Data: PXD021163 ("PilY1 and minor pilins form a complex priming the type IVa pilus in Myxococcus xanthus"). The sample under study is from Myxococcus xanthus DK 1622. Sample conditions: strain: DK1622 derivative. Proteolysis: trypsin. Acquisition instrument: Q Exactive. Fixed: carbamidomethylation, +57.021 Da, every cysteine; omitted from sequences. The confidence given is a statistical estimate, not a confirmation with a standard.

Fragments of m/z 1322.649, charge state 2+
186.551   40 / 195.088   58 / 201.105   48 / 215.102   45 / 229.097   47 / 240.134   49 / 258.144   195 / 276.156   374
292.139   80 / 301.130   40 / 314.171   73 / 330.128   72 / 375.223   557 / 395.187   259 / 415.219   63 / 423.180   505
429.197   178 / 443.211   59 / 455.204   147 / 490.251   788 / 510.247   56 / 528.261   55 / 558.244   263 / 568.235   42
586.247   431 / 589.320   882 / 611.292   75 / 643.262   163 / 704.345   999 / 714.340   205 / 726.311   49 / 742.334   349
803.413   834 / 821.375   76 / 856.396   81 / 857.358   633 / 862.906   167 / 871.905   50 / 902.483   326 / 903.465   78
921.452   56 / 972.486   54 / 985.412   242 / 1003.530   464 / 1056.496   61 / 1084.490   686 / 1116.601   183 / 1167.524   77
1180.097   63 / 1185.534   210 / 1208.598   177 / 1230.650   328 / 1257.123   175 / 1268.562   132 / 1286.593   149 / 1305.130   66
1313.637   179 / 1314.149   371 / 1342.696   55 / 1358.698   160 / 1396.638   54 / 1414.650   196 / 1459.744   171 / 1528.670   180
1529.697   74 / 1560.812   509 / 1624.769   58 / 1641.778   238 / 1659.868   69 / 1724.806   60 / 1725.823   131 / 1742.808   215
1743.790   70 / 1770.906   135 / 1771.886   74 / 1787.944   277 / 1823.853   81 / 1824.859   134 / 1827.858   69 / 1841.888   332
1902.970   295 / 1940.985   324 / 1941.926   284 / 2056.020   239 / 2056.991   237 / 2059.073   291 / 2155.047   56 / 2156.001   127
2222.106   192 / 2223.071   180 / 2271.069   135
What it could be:
1) MPGHYGVDQVTTQNLTVVDVDVEK, probability 99%
Mods: none
Formula: C114H182N30O40S
Theoretical neutral mass: 2643.2850 Da
Bonds covered: 22 of 23
Organism: Myxococcus xanthus
Residues whose order the peaks leave open: E23-K24
Ion assignments:
mz,ion
276.16,y2
375.22,y3
490.25,y4
589.32,y5
704.35,y6
803.41,y7
902.48,y8
1003.53,y9
1116.60,y10
1230.65,y11
1358.70,y12
1459.74,y13
1560.81,y14
1659.87,y15
1787.94,y16
1902.97,y17
2059.07,y19
2222.11,y20
1180.10,y21^2+
1208.60,y22^2+
1257.12,y23^2+
229.10,b2
423.18,b4
586.25,b5
643.26,b6
742.33,b7
857.36,b8
985.41,b9
1084.49,b10
1185.53,b11
1286.59,b12
1414.65,b13
1528.67,b14
1641.78,b15
821.38,b15^2+
1742.81,b16
871.91,b16^2+
1841.89,b17
921.45,b17^2+
1940.99,b18
2056.02,b19
2155.05,b20
258.14,y2-H2O
1770.91,y16-NH3
568.24,b5-H2O
1167.52,b11-H2O
1268.56,b12-H2O
1396.64,b13-H2O
1624.77,b15-NH3
1724.81,b16-H2O
1725.82,b16-NH3
862.91,b16-H2O^2+
1823.85,b17-H2O
1824.86,b17-NH3
201.11,a2
395.19,a4
714.34,a7
1056.50,a10
1313.64,precursor-H2O^2+
1314.15,precursor-NH3^2+
195.09,GH internal
215.10,VD internal
292.14,PGH internal
301.13,HY internal
314.17,VVD internal
330.13,DVD internal
415.22,TVVD internal
429.20,VDVD internal
443.21,VDVE internal
455.20,PGHY internal
611.29,PGHYGV internal